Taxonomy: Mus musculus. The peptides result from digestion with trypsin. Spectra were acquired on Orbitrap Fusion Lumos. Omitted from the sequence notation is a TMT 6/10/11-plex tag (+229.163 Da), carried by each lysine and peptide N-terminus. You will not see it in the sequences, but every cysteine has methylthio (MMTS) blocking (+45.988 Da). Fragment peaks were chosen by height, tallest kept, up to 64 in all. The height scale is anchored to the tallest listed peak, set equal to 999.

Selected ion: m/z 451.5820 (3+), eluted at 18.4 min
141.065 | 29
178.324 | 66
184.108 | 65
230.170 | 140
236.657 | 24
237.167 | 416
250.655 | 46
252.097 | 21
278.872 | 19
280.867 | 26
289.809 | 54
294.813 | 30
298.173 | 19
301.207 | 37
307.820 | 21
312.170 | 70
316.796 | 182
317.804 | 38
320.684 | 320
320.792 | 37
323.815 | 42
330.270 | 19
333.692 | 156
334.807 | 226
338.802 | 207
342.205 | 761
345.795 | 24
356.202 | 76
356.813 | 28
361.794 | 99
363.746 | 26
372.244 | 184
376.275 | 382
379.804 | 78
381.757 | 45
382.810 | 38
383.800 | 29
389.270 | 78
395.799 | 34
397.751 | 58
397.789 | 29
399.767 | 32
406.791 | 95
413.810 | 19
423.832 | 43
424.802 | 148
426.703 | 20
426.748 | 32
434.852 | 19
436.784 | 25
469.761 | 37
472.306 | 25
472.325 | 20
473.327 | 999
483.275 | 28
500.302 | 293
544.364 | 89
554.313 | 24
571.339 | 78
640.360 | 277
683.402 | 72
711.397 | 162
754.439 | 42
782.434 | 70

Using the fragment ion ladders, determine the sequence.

The neutral mass calculated from the precursor m/z 451.5820 and charge 3+ is 1351.724 Da.

y series, C-terminal end first, starting from the mass of water plus a proton (19.018):
y1 376.275: +357.257 = K(+229.16)
y2 473.327: +97.052 = P
y3 544.364: +71.037 = A
MH+ - last y ion: 808.37 = an unassigned stretch

b series, N-terminal residue first, counted from a proton (1.007):
b1 301.207: +300.200 = A with the terminal +229.16
b2 372.244: +71.037 = A
b3 500.302: +128.058 = Q
b4 571.339: +71.037 = A

Between the cleavages of b 571.339 and y 544.364, by the precursor mass: 238.04 = an unassigned stretch

What the steps support is AAQA{238.04}APK; they leave the rest open.

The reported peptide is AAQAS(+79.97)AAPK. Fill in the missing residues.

Gap 238.04 -> S(+79.97)A (238.035)
Peptide mass: 1351.727 Da (calculated).

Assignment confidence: firm, 99%
Labelled peaks:
376.275 y1
473.327 y2
237.167 y2^2
544.364 y3
301.207 b1
372.244 b2
500.302 b3
571.339 b4
483.275 b3-NH3
554.313 b4-NH3
640.360 b5-H3PO4
711.397 b6-H3PO4
782.434 b7-H3PO4
472.306 a3
230.170 tag ion